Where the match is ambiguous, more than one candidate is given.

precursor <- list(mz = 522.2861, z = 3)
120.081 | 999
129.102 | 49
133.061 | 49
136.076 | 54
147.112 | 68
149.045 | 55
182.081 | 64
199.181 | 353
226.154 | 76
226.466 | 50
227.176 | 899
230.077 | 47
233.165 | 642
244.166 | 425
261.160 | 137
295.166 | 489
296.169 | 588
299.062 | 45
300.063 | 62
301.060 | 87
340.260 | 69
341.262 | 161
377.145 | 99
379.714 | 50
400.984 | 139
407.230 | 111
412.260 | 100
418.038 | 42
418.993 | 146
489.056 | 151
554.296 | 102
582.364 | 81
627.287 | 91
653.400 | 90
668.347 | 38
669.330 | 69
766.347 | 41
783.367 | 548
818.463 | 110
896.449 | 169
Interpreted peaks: y1 (147.112); y2 (244.166); y4 (412.260); y6 (582.364); y7 (653.400); b6 (627.287); y1-H2O (129.102); y2-H2O (226.154); imm F (120.081)
Rank 1: GHFGEVLTAAGLPAPK
Assignment confidence: strong
Calculated monoisotopic mass: 1563.8409 Da | Error: -2.8 ppm | Intensity explained: 26% | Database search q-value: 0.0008 | Precursor neutral mass: 1563.836 Da | Order not shown by the fragments: G1-V6, L7-A9, G11-L12, P13-A14

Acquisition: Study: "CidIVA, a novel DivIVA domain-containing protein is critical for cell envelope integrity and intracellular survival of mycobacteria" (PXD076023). Sample details: organism: Mycobacterium smegmatis; material: cell lysate immunoprecipitate; treatment: anti-FLAG pull-down; time: 12 h growth. For digestion, trypsin was used. MS2 spectra: HCD, acquired on orbitrap.